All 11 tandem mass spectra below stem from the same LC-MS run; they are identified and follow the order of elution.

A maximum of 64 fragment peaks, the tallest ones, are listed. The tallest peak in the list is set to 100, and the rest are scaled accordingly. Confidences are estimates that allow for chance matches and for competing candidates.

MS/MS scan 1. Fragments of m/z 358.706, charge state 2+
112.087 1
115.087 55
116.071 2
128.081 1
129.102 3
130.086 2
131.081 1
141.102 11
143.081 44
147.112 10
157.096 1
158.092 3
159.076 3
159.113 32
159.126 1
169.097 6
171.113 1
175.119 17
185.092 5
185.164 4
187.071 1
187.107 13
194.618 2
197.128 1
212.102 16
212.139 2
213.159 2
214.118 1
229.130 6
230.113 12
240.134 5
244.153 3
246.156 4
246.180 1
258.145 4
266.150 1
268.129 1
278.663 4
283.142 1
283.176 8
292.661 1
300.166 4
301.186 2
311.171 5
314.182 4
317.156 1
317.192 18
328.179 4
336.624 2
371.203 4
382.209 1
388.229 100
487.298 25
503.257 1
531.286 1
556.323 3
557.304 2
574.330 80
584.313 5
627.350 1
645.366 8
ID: AASVAAAR (confidence 99%)
Monoisotopic mass: 715.3977 Da; Neutral mass: 715.397 Da
Annotation:
112.09: imm. R-NH3
115.09: a2
131.08: internal-AS-CO
143.08: b2
158.09: y1-NH3
159.08: internal-AS
159.11: internal-SV-CO
169.10: internal-SV-H2O
171.11: internal-VA
175.12: y1
187.11: internal-SV
194.62: y4++
212.10: b3-H2O
214.12: internal-AAA
229.13: y2-NH3
230.11: b3
240.13: internal-ASV-H2O
244.15: y5++
246.16: y2
258.15: internal-ASV
278.66: y6-H2O++
300.17: y3-NH3
311.17: b4-H2O
314.18: y7-H2O++
317.19: y3
371.20: y4-NH3
382.21: b5-H2O
388.23: y4
487.30: y5
556.32: y6-H2O
557.30: y6-NH3
574.33: y6
627.35: y7-H2O
645.37: y7

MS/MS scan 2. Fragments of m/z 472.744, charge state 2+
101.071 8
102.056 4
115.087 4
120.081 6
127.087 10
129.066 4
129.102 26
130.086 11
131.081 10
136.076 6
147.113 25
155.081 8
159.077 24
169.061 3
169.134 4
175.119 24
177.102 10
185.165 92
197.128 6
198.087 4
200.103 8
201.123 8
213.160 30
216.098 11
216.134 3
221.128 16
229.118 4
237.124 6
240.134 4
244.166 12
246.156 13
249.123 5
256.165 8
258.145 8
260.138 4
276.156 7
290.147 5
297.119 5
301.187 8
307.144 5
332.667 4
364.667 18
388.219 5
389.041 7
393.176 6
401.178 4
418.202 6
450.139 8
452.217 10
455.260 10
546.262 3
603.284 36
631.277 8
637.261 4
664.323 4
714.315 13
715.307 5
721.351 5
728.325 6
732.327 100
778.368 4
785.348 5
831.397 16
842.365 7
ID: LVEGQQDR (confidence 99%)
Monoisotopic mass: 943.4723 Da; Taxon: Marchantia polymorpha; Neutral mass: 943.473 Da
Annotation:
101.07: imm. Q
102.06: imm. E
175.12: y1
185.17: a2
201.12: internal-VE-CO
213.16: b2
229.12: internal-VE
290.15: y2
401.18: y3-NH3
418.20: y3
546.26: y4
603.28: y5
714.32: y6-H2O
732.33: y6
831.40: y7

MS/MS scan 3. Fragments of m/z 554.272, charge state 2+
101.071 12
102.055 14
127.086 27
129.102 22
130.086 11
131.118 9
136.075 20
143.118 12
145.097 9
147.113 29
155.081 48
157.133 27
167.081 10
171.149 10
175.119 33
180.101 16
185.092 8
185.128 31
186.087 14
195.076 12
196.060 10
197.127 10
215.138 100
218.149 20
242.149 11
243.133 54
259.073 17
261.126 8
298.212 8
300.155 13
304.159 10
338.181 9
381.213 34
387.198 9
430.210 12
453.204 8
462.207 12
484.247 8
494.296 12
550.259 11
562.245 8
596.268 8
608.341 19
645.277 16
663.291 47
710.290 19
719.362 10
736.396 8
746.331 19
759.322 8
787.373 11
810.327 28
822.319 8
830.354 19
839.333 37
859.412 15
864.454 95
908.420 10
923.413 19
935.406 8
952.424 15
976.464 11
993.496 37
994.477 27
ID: LALM(+15.99)TEEER (confidence 99%)
Monoisotopic mass: 1106.5278 Da; Taxon: Marchantia polymorpha; Neutral mass: 1106.529 Da
Annotation:
102.06: imm. E
157.13: a2
175.12: y1
185.13: b2
298.21: b3
304.16: y2
430.21: y7-CH4SO++
453.20: y7-H2O++
462.21: y7++
562.25: y4
645.28: y5-H2O
663.29: y5
746.33: y6-CH4SO
810.33: y6
859.41: y7-CH4SO
923.41: y7

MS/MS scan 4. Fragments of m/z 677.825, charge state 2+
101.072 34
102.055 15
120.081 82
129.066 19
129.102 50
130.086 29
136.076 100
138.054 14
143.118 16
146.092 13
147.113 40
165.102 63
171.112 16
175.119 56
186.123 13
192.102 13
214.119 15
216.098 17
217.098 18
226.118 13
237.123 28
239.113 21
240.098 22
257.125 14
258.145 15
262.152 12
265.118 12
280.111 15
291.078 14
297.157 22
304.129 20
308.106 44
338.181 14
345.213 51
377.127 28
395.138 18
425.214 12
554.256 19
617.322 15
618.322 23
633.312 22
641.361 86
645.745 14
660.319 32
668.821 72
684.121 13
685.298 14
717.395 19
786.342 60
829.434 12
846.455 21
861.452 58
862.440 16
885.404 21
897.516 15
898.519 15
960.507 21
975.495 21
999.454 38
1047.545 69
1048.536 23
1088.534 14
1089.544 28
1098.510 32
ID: FC(+57.02)SVGYPAQPTK (confidence 99%)
Monoisotopic mass: 1353.6387 Da; Neutral mass: 1353.635 Da
Annotation:
101.07: imm. Q
120.08: imm. F
129.10: y1-H2O
130.09: y1-NH3
136.08: imm. Y
147.11: y1
280.11: a2
297.16: internal-PAQ
308.11: b2
345.21: y3
377.13: b3-H2O
395.14: b3
641.36: y6
668.82: prec-H2O++
861.45: y8
960.51: y9
1047.55: y10

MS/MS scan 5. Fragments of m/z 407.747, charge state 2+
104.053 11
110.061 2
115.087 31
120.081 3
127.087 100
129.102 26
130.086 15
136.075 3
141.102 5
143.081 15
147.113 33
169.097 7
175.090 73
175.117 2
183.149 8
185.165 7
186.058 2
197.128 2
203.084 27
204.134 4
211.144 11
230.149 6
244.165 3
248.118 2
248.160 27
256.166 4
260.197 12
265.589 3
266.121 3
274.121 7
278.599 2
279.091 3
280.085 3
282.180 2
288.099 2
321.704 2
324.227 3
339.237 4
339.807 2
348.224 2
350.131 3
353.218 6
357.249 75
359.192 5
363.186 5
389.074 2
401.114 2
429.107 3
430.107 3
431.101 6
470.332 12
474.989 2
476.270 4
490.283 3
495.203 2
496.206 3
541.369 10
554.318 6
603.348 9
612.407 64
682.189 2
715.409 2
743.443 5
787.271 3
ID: AMAALPLK (confidence 99%)
Monoisotopic mass: 813.4782 Da; Taxon: Marchantia polymorpha; Neutral mass: 813.479 Da
Annotation:
104.05: imm. M
115.09: internal-AA-CO
129.10: y1-H2O
130.09: y1-NH3
143.08: internal-AA
147.11: y1
175.09: a2
183.15: internal-LP-CO
203.08: b2
211.14: internal-LP
256.17: internal-AAL
260.20: y2
274.12: b3
282.18: internal-ALP
324.23: internal-LPL
339.24: y3-H2O
353.22: internal-AALP
357.25: y3
470.33: y4
541.37: y5
612.41: y6
743.44: y7

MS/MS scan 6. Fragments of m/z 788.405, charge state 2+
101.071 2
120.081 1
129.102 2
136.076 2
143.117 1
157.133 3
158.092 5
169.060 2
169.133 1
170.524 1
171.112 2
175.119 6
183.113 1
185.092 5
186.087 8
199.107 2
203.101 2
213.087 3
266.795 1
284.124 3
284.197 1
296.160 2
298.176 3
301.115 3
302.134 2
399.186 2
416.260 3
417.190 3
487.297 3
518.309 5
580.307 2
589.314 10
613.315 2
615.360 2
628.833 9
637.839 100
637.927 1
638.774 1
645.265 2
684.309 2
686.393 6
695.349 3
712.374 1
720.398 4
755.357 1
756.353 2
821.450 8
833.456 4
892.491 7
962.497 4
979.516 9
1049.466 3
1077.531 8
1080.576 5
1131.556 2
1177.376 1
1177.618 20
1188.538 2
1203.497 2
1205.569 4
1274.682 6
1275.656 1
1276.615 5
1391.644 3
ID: VSDPPTSATTTPFVR (confidence 99%)
Monoisotopic mass: 1574.7940 Da; Neutral mass: 1574.795 Da
Annotation:
120.08: imm. F
158.09: y1-NH3
171.11: internal-PT-CO
175.12: y1
185.09: internal-DP-CO
199.11: internal-PT
203.10: internal-TT
213.09: internal-DP
284.12: b3-H2O
296.16: internal-PPT
302.13: b3
399.19: b4
518.31: y4
580.31: y11-H2O++
589.31: y11++
628.83: y12-H2O++
637.84: y12++
684.31: b7
695.35: y13++
720.40: y6
755.36: b8
821.45: y7
892.49: y8
962.50: y9-NH3
979.52: y9
1080.58: y10
1177.62: y11
1274.68: y12
Likely co-fragmented peptide: NADAQDEFAQAGAIR, charge 2, m/z 788.87; its peaks: b2 186.09, b3 301.12, y4 416.26, y5 487.30, y6 615.36, y7 686.39, y8 833.46, y10 1077.53, y13 1391.64

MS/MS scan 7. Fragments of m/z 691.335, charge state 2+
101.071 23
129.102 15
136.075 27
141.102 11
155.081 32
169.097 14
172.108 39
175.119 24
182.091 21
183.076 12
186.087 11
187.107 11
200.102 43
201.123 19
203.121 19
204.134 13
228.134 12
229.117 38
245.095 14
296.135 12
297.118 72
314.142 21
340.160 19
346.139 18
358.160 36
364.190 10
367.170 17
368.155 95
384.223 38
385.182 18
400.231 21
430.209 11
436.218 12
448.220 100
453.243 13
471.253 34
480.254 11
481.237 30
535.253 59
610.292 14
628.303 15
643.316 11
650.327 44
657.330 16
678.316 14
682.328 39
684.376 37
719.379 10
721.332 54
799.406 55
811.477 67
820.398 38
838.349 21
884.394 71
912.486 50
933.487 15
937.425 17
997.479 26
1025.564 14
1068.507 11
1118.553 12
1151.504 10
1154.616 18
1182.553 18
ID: QANALYWSPM(+15.99)GK (confidence 99%)
Monoisotopic mass: 1380.6496 Da; Taxon: Marchantia polymorpha; Neutral mass: 1380.655 Da
Annotation:
101.07: a1
129.10: y1-H2O
136.08: imm. Y
172.11: a2
182.09: b2-H2O
183.08: b2-NH3
186.09: internal-AN
187.11: y2-NH3
200.10: b2
204.13: y2
245.10: internal-PM(+15.99)
296.14: b3-H2O
297.12: b3-NH3
314.14: b3
367.17: b4-H2O
368.16: b4-NH3
384.22: y4-CH4SO
385.18: b4
430.21: y4-H2O
448.22: y4
471.25: y5-CH4SO
480.25: b5-H2O
481.24: b5-NH3
535.25: y5
643.32: b6-H2O
657.33: y6-CH4SO
682.33: prec-H2O++
721.33: y6
820.40: y7-CH4SO
884.39: y7
997.48: y8
1068.51: y9
1118.55: y10-CH4SO
1182.55: y10

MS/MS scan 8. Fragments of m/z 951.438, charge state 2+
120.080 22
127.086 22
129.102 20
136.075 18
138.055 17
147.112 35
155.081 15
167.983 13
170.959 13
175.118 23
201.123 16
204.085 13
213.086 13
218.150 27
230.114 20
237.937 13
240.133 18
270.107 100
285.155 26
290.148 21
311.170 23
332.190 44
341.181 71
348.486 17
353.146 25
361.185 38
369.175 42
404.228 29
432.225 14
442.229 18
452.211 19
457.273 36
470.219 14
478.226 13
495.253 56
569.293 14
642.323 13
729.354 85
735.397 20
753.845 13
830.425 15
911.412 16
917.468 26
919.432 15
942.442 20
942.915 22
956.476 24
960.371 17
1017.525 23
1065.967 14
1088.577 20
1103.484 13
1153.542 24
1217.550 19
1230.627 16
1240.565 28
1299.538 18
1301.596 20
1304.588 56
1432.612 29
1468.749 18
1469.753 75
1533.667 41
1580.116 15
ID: GPDVTQSNM(+15.99)NISFYNAK (confidence 99%)
Monoisotopic mass: 1900.8625 Da; Neutral mass: 1900.861 Da
Annotation:
120.08: imm. F
127.09: a2
129.10: y1-H2O
136.08: imm. Y
147.11: y1
155.08: b2
201.12: y2-NH3
213.09: internal-PD
218.15: y2
230.11: internal-TQ
270.11: b3
332.19: y3
341.18: a4
369.18: b4
442.23: a5
452.21: b5-H2O
470.22: b5
478.23: y4-NH3
495.25: y4
642.32: y5
729.35: y6
919.43: prec-CH4SO++
942.92: prec-NH3++
956.48: y8
1217.55: y10
1304.59: y11
Likely co-fragmented peptide: FAAAAPAAAAAVSSGSAAPAAAK, charge 2, m/z 950.50; its peaks: b3 290.15, b4 361.19, b5 432.23, y5 457.27, y11 917.47

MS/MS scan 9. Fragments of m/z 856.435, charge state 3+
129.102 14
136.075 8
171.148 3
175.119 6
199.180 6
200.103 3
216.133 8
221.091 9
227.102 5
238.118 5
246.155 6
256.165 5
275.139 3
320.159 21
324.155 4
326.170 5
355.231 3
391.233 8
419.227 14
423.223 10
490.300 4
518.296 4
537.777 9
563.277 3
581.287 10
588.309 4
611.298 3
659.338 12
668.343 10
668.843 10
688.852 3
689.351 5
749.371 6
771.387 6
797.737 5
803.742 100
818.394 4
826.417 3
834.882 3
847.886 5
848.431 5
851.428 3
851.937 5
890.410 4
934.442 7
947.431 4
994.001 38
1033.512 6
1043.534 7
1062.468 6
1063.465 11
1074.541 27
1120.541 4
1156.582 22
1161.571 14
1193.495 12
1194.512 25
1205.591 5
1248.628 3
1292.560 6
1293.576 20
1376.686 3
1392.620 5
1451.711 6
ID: ASPPEVPTSPEVSKSPEVSSLSEAR (confidence 99%)
Monoisotopic mass: 2566.2762 Da; Taxon: Marchantia polymorpha; Neutral mass: 2566.283 Da
Annotation:
175.12: y1
238.12: b3-H2O
246.16: y2
324.16: internal-PPE
326.17: internal-PEV
423.22: internal-PPEV
537.78: y10++
563.28: b6-H2O
581.29: b6
611.30: internal-PEVPTS
688.85: y13++
749.37: y7
771.39: y22+++
803.74: y23+++
851.43: y16++
851.94: y16++ M+1
994.00: y19++
1043.53: y20++
1074.54: y10
1156.58: y22++
1161.57: y11
1248.63: y24++
1376.69: y13

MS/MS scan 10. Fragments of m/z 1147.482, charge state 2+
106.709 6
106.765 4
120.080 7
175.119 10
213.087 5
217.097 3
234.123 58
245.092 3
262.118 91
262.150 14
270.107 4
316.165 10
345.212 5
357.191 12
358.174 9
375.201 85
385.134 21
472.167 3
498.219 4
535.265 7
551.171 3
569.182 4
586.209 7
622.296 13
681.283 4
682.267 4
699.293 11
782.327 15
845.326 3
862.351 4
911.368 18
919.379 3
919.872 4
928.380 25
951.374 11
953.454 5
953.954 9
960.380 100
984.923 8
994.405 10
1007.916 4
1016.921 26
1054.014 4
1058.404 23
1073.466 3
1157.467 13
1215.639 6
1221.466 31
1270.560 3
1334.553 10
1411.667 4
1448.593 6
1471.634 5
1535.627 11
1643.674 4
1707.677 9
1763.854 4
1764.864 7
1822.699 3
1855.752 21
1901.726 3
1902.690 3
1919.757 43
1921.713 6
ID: NFLPDGDSNLYM(+15.99)EC(+57.02)SC(+57.02)LSR (confidence 99%)
Monoisotopic mass: 2292.9450 Da; Neutral mass: 2292.949 Da
Annotation:
120.08: imm. F
175.12: y1
213.09: internal-PD
234.12: a2
245.09: b2-NH3
262.12: b2
262.15: y2
270.11: internal-PDG
357.19: b3-H2O
358.17: b3-NH3
375.20: b3
385.13: internal-PDGD
472.17: internal-PDGDS
535.27: y4
586.21: internal-PDGDSN
622.30: y5
782.33: y6
911.37: y7
928.38: y16-CH4SO++
951.37: y16-H2O++
960.38: y16++
984.92: y17-CH4SO++
994.41: y8-CH4SO
1007.92: y17-H2O++
1016.92: y17++
1058.40: y8
1157.47: y9-CH4SO
1221.47: y9
1270.56: y10-CH4SO
1334.55: y10
1448.59: y11
1471.63: y12-CH4SO
1535.63: y12
1643.67: y14-CH4SO
1707.68: y14
1822.70: y15
1855.75: y16-CH4SO
1902.69: b16-NH3

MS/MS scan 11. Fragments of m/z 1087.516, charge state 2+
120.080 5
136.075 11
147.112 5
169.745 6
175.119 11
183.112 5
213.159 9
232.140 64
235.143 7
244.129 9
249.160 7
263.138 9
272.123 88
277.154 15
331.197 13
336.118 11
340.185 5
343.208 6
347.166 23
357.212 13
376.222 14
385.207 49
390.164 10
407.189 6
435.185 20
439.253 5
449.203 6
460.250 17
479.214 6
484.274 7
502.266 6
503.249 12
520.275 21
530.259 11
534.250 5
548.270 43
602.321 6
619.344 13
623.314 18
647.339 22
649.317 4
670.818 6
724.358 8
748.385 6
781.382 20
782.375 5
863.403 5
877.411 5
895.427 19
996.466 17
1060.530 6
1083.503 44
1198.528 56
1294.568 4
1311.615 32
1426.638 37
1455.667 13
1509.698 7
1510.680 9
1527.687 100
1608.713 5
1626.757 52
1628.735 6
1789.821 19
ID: GDVLYVTDLDSTNGTYLDGR (confidence 99%)
Monoisotopic mass: 2173.0175 Da; Neutral mass: 2173.017 Da
Annotation:
136.08: imm. Y
175.12: y1
213.16: internal-VL
232.14: y2
235.14: internal-YV-CO
244.13: a3
249.16: internal-LY-CO
263.14: internal-YV
272.12: b3
277.15: internal-LY
347.17: y3
357.21: a4
376.22: internal-VLY
385.21: b4
449.20: internal-YLDG
460.25: y4
479.21: internal-YVTD
520.28: a5
530.26: b5-H2O
548.27: b5
619.34: a6
623.31: y5
647.34: b6
724.36: y6
748.39: b7
781.38: y7
877.41: y8-H2O
895.43: y8
996.47: y9
1083.50: y10
1198.53: y11
1311.62: y12
1426.64: y13
1527.69: y14
1626.76: y15
1789.82: y16

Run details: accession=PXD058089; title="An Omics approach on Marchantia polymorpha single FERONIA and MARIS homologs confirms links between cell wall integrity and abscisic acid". The biological source of the sample is Marchantia polymorpha. Sample details: run type: fraction series; material: thallus with rhizoids; pooled conditions: Tak-1, Tak-2, Mpfer-1, Mpmri-1; extract: strong cation exchange fractionation; fraction: SCX fraction 5. Cleaved with trypsin. Mass spectrometer Q Exactive Plus, fragmentation HCD.